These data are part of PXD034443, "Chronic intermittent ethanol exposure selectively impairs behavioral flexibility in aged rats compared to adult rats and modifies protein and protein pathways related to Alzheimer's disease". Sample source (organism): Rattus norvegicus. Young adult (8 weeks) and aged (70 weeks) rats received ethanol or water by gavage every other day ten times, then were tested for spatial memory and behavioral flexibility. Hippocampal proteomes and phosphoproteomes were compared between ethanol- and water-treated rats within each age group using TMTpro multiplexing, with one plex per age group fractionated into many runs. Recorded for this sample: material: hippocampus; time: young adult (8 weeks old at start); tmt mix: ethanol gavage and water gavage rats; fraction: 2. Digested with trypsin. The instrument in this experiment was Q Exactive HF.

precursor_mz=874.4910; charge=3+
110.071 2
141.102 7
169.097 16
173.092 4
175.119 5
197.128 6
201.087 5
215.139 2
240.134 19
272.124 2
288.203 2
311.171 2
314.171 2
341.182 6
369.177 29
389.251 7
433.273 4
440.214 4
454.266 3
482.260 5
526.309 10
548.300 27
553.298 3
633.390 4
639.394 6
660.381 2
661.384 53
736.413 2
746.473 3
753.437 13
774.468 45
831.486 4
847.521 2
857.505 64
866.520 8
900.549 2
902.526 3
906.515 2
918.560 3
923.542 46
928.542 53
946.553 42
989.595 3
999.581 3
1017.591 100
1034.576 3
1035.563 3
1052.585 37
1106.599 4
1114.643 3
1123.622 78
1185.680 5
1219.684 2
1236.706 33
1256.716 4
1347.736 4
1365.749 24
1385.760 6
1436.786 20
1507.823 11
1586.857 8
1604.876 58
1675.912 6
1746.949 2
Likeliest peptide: (tmtpro)-QDLLTAAPAAEIAEGLNLHTIR
Probability: 99%
Modified residues: a TMTpro tag on the N-terminus; Elemental formula: C109[13C]7H194N30[15N]2O36; Theoretical neutral mass: 2620.4509 Da; Intensity explained: 98%; Cleavages seen: 21 of 21; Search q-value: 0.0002; From protein: ADP-ribosylation factor-like protein 3 (Arl3, P37996); Organism: Rattus norvegicus; Measured neutral mass: 2620.451 Da
Explained peaks:
110.071 2 imm H
141.102 7 internal AP-CO
169.097 16 internal AP
173.092 4 internal TA
175.119 5 y1+
197.128 6 internal LT-H2O
201.087 5 internal AE
215.139 2 internal LT
240.134 19 internal AAP
272.124 2 internal AAE
288.203 2 y2+
311.171 2 internal AAPA
314.171 2 internal AEI
341.182 6 internal TAAP
369.177 29 internal PAAE
389.251 7 y3+
433.273 4 b1+
440.214 4 ?
454.266 3 ?
482.260 5 internal PAAEI
526.309 10 y4+
548.300 27 b2+
553.298 3 internal PAAEIA
633.390 4 a3+
639.394 6 y5+
660.381 2 ?
661.384 53 b3+
736.413 2 y6-NH3+
746.473 3 a4+
753.437 13 y6+
774.468 45 b4+
831.486 4 ?
847.521 2 ?
857.505 64 b5-H2O+
866.520 8 y7+
900.549 2 ?
902.526 3 ?
906.515 2 y8-NH3+
918.560 3 a6+
923.542 46 y8+
928.542 53 b6-H2O+
946.553 42 b6+
989.595 3 a7+
999.581 3 b7-H2O+
1017.591 100 b7+
1034.576 3 y9-H2O+
1035.563 3 y9-NH3+
1052.585 37 y9+
1106.599 4 y10-NH3+
1114.643 3 b8+
1123.622 78 y10+
1185.680 5 b9+
1219.684 2 y11-NH3+
1236.706 33 y11+
1256.716 4 b10+
1347.736 4 y12-H2O+
1365.749 24 y12+
1385.760 6 b11+
1436.786 20 y13+
1507.823 11 y14+
1586.857 8 y15-H2O+
1604.876 58 y15+
1675.912 6 y16+
1746.949 2 y17+